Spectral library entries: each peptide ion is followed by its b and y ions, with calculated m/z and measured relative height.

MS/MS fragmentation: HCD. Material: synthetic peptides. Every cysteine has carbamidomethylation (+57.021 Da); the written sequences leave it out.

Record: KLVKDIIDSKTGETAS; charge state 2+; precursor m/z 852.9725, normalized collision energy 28
242.186 -- 9.00 (b(2))
278.135 -- 7.00 (y(3))
341.255 -- 42.99 (b(3))
464.199 -- 4.00 (y(5))
469.350 -- 28.00 (b(4))
565.246 -- 10.00 (y(6))
570.853 -- 8.00 (b(10)²⁺)
584.377 -- 18.99 (b(5))
621.377 -- 12.00 (b(11)²⁺)
649.888 -- 7.00 (b(12)²⁺)
682.849 -- 16.00 (y(13)²⁺)
693.341 -- 9.00 (y(7))
697.461 -- 29.00 (b(6))
714.409 -- 50.00 (b(13)²⁺)
732.383 -- 36.01 (y(14)²⁺)
764.933 -- 40.99 (b(14)²⁺)
780.373 -- 48.00 (y(8))
788.925 -- 15.00 (y(15)²⁺)
800.451 -- 100.00 (b(15)²⁺)
810.545 -- 32.01 (b(7))
895.400 -- 35.01 (y(9))
925.572 -- 54.98 (b(8))
1008.484 -- 29.00 (y(10))
1012.604 -- 13.00 (b(9))
1121.568 -- 16.00 (y(11))
1140.699 -- 16.00 (b(10))
1236.595 -- 23.00 (y(12))
1364.690 -- 13.00 (y(13))

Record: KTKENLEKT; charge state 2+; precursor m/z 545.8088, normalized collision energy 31
120.066 -- 10.20 (y(1))
230.150 -- 22.45 (b(2))
248.160 -- 42.85 (y(2))
377.203 -- 12.24 (y(3))
486.280 -- 69.41 (b(8)²⁺)
601.330 -- 8.17 (b(5))
714.414 -- 20.40 (b(6))
733.373 -- 16.33 (y(6))
843.457 -- 100.00 (b(7))
861.468 -- 32.66 (y(7))
962.515 -- 46.94 (y(8))

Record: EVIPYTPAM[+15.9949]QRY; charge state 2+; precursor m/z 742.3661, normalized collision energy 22
229.118 -- 21.00 (b(2))
342.202 -- 10.00 (b(3))
571.769 -- 100.00 (y(9)²⁺)
628.311 -- 16.00 (y(10)²⁺)
703.366 -- 2.00 (b(6))
781.366 -- 14.00 (y(6))
882.414 -- 6.00 (y(7))
1045.477 -- 2.00 (y(8))
1142.530 -- 33.01 (y(9))

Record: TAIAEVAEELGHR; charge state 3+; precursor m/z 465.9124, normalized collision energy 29
173.092 -- 100.00 (b(2))
175.119 -- 13.00 (y(1))
185.103 -- 1.00 (y(3)²⁺)
241.645 -- 4.00 (y(4)²⁺)
286.176 -- 15.00 (b(3))
306.167 -- 2.00 (y(5)²⁺)
312.178 -- 8.00 (y(2))
357.213 -- 4.00 (b(4))
369.199 -- 36.01 (y(3))
370.688 -- 4.00 (y(6)²⁺)
406.206 -- 15.00 (y(7)²⁺)
455.741 -- 25.00 (y(8)²⁺)
482.283 -- 18.01 (y(4))
486.256 -- 3.00 (b(5))
520.262 -- 25.00 (y(9)²⁺)
555.781 -- 62.99 (y(10)²⁺)
585.324 -- 2.00 (b(6))
611.326 -- 15.00 (y(5))
612.323 -- 42.99 (y(11)²⁺)
647.841 -- 7.00 (y(12)²⁺)
740.369 -- 18.99 (y(6))
811.406 -- 35.01 (y(7))
910.474 -- 14.00 (y(8))
1039.517 -- 7.00 (y(9))
1110.554 -- 5.00 (y(10))

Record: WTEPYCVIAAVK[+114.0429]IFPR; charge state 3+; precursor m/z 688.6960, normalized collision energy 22
175.119 -- 5.00 (y(1))
272.172 -- 26.00 (y(2))
288.134 -- 23.00 (b(2))
387.735 -- 10.00 (y(5)²⁺)
417.177 -- 12.00 (b(3))
419.240 -- 24.00 (y(3))
437.269 -- 8.00 (y(6)²⁺)
472.787 -- 13.00 (y(7)²⁺)
508.306 -- 9.00 (y(8)²⁺)
532.324 -- 17.00 (y(4))
774.462 -- 18.99 (y(5))
824.456 -- 100.00 (y(13)²⁺)
873.531 -- 15.00 (y(6))
888.977 -- 79.98 (y(14)²⁺)
936.392 -- 18.01 (b(7))
939.501 -- 37.99 (y(15)²⁺)
944.568 -- 9.00 (y(7))
1015.605 -- 18.01 (y(8))
1049.476 -- 8.00 (b(8))
1191.550 -- 6.00 (b(10))

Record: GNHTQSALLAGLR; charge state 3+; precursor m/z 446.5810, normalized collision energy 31
175.119 -- 20.00 (y(1))
265.176 -- 3.00 (y(5)²⁺)
288.203 -- 2.00 (y(2))
309.131 -- 5.00 (b(3))
345.224 -- 38.99 (y(3))
348.657 -- 4.00 (b(7)²⁺)
410.178 -- 6.00 (b(4))
416.262 -- 100.00 (y(4))
529.346 -- 71.00 (y(5))
538.237 -- 6.00 (b(5))
625.269 -- 5.00 (b(6))
642.430 -- 28.00 (y(6))
696.306 -- 23.00 (b(7))
713.467 -- 3.00 (y(7))
809.390 -- 21.00 (b(8))

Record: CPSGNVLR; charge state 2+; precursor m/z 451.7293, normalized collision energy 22
175.119 -- 31.01 (y(1))
258.091 -- 32.01 (b(2))
288.203 -- 25.00 (y(2))
323.188 -- 7.00 (y(6)²⁺)
345.123 -- 21.00 (b(3))
371.714 -- 98.00 (y(7)²⁺)
387.271 -- 16.00 (y(3))
402.144 -- 1.00 (b(4))
501.314 -- 15.00 (y(4))
516.187 -- 2.00 (b(5))
558.336 -- 42.99 (y(5))
615.255 -- 3.00 (b(6))
645.368 -- 100.00 (y(6))
728.340 -- 4.00 (b(7))
742.421 -- 30.00 (y(7))

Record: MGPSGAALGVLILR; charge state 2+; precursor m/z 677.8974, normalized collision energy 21
175.119 -- 5.00 (y(1))
189.069 -- 2.00 (b(2))
286.122 -- 2.00 (b(3))
288.203 -- 8.00 (y(2))
373.154 -- 8.00 (b(4))
401.287 -- 8.00 (y(3))
430.175 -- 9.00 (b(5))
501.213 -- 20.00 (b(6))
514.371 -- 13.00 (y(4))
572.250 -- 15.00 (b(7))
583.866 -- 100.00 (y(12)²⁺)
612.377 -- 32.01 (y(13)²⁺)
613.440 -- 6.00 (y(5))
670.461 -- 52.98 (y(6))
685.334 -- 33.01 (b(8))
742.355 -- 5.00 (b(9))
783.545 -- 25.00 (y(7))
841.424 -- 8.00 (b(10))
854.582 -- 34.01 (y(8))
925.619 -- 13.00 (y(9))
954.508 -- 7.00 (b(11))
982.641 -- 17.00 (y(10))
1067.592 -- 6.00 (b(12))
1069.673 -- 5.00 (y(11))
1180.676 -- 3.00 (b(13))
1223.747 -- 4.00 (y(13))

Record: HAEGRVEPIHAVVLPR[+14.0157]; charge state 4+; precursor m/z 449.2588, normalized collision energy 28
189.135 -- 6.00 (y(1))
209.103 -- 11.00 (b(2))
276.138 -- 1.00 (b(5)²⁺)
286.187 -- 12.00 (y(2))
338.146 -- 1.00 (b(3))
376.197 -- 73.00 (b(10)³⁺)
390.193 -- 11.00 (b(7)²⁺)
399.271 -- 21.00 (y(3))
399.876 -- 36.01 (b(11)³⁺)
403.256 -- 11.00 (y(7)²⁺)
432.898 -- 9.00 (b(12)³⁺)
438.720 -- 31.01 (b(8)²⁺)
465.921 -- 3.00 (b(13)³⁺)
486.296 -- 3.00 (y(13)³⁺)
495.262 -- 100.00 (b(9)²⁺)
498.340 -- 68.02 (y(4))
508.324 -- 2.00 (y(9)²⁺)
529.311 -- 5.00 (y(14)³⁺)
552.990 -- 11.00 (y(15)³⁺)
563.791 -- 26.00 (b(10)²⁺)
597.408 -- 46.00 (y(5))
599.310 -- 8.00 (b(11)²⁺)
648.844 -- 4.00 (b(12)²⁺)
668.445 -- 37.01 (y(6))
779.379 -- 4.00 (b(7))
805.504 -- 3.00 (y(7))
989.516 -- 13.00 (b(9))

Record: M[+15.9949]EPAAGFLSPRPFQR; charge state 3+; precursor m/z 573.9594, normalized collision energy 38
175.119 -- 33.01 (y(1))
277.085 -- 9.00 (b(2))
303.178 -- 2.00 (y(2))
374.138 -- 1.00 (b(3))
400.730 -- 3.00 (y(6)²⁺)
500.788 -- 5.00 (y(8)²⁺)
547.299 -- 13.00 (y(4))
602.833 -- 21.00 (y(10)²⁺)
638.352 -- 39.99 (y(11)²⁺)
673.870 -- 41.99 (y(12)²⁺)
722.396 -- 100.00 (y(13)²⁺)
786.918 -- 3.00 (y(14)²⁺)
800.453 -- 2.00 (y(6))
887.485 -- 3.00 (y(7))
1000.569 -- 2.00 (y(8))

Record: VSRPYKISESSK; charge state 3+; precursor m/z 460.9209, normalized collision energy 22
147.113 -- 8.00 (y(1))
187.108 -- 4.00 (b(2))
234.145 -- 2.00 (y(2))
269.129 -- 2.00 (y(5)²⁺)
321.177 -- 14.00 (y(3))
325.671 -- 34.01 (y(6)²⁺)
343.209 -- 8.00 (b(3))
366.214 -- 33.01 (b(6)²⁺)
389.719 -- 4.00 (y(7)²⁺)
422.756 -- 66.02 (b(7)²⁺)
450.219 -- 9.00 (y(4))
466.272 -- 7.00 (b(8)²⁺)
519.777 -- 6.00 (y(9)²⁺)
530.793 -- 9.00 (b(9)²⁺)
537.251 -- 100.00 (y(5))
574.309 -- 3.00 (b(10)²⁺)
597.828 -- 6.00 (y(10)²⁺)
603.325 -- 25.00 (b(5))
617.825 -- 18.01 (b(11)²⁺)
641.344 -- 56.98 (y(11)²⁺)
650.336 -- 58.98 (y(6))
731.420 -- 52.00 (b(6))
844.504 -- 3.00 (b(7))

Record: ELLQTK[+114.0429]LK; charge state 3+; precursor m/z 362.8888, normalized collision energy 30
147.113 -- 83.01 (y(1))
243.134 -- 16.00 (b(2))
260.197 -- 95.02 (y(2))
502.335 -- 39.99 (y(3))
603.382 -- 100.00 (y(4))
731.441 -- 24.00 (y(5))